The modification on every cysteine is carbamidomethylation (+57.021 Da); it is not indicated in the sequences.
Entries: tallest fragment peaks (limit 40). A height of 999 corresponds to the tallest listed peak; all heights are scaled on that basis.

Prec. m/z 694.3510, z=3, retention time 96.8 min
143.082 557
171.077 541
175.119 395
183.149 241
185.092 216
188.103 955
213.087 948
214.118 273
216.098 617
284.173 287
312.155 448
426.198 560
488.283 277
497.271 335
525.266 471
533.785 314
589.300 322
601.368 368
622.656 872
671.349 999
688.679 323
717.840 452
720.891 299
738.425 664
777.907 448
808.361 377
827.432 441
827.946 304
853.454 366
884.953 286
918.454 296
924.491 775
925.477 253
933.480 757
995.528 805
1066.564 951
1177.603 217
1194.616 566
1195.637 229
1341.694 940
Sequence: NTPDVNVFQAAADHVE[Methyl]ALR, probability 55%
Precursor neutral mass: 2080.031 Da
Peak labels:
143.082 557 internal AA
171.077 541 ?
175.119 395 y1+
183.149 241 ?
185.092 216 internal PD-CO
188.103 955 a2+
213.087 948 internal PD
214.118 273 internal VN
216.098 617 b2+
284.173 287 ?
312.155 448 internal PDV
426.198 560 internal PDVN
488.283 277 ?
497.271 335 ?
525.266 471 internal PDVNV
533.785 314 y10++
589.300 322 y11-NH3++
601.368 368 y5+
622.656 872 y17+++
671.349 999 y12++
688.679 323 precursor-NH3+++
717.840 452 ?
720.891 299 y13++
738.425 664 y6+
777.907 448 y14++
808.361 377 ?
827.432 441 y15++
827.946 304 ?
853.454 366 y7+
884.953 286 y16++
918.454 296 ?
924.491 775 y8+
925.477 253 ?
933.480 757 y17++
995.528 805 y9+
1066.564 951 y10+
1177.603 217 y11-NH3+
1194.616 566 y11+
1195.637 229 ?
1341.694 940 y12+

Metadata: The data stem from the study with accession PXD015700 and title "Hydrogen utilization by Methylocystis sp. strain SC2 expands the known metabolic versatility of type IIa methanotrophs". Source organism: Methylocystis hydrogenophila. Recorded for this sample: strain: SC2; material: cells. The protein sample was treated with trypsin for digestion. What were the spectra measured on? Q Exactive.